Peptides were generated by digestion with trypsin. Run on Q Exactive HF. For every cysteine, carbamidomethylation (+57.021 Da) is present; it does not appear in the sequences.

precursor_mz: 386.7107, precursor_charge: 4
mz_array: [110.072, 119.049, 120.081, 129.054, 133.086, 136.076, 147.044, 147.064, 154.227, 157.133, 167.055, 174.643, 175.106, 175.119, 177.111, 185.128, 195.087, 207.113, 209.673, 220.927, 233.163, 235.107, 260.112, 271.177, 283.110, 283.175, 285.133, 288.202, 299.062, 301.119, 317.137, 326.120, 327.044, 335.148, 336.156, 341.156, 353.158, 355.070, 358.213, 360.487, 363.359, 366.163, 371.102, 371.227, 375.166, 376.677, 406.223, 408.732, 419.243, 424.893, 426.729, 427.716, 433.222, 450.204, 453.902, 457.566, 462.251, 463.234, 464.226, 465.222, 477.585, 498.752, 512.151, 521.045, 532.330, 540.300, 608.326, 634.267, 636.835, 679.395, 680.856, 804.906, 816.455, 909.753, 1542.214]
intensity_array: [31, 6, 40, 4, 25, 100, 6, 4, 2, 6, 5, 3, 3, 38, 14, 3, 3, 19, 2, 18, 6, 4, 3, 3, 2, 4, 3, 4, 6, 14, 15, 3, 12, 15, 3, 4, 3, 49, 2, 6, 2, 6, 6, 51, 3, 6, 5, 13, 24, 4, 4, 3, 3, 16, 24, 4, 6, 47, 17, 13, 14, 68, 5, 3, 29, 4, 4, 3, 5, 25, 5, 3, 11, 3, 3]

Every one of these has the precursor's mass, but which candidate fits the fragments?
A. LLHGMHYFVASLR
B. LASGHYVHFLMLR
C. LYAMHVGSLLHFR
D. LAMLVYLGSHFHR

Option B. Counting the matched b and y ions gives 3 for A, 14 for B, 2 for C and 4 for D.

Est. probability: 99%
Identified fragments: 110.072: imm. H, 120.081: imm. F, 136.076: imm. Y, 157.133: a2+, 175.119: y1+, 185.128: b2+, 195.087: int. GH, 271.177: y2-NH3+, 285.133: int. HF, 288.202: y2+, 353.158: int. ASGH, 358.213: int. LML, 408.732: y6++, 419.243: y3+, 424.893: y10+++, 433.222: b8++, 453.902: y11+++, 477.585: y12+++, 532.330: y4+, 608.326: y9++, 636.835: y10++, 679.395: y5+, 816.455: y6+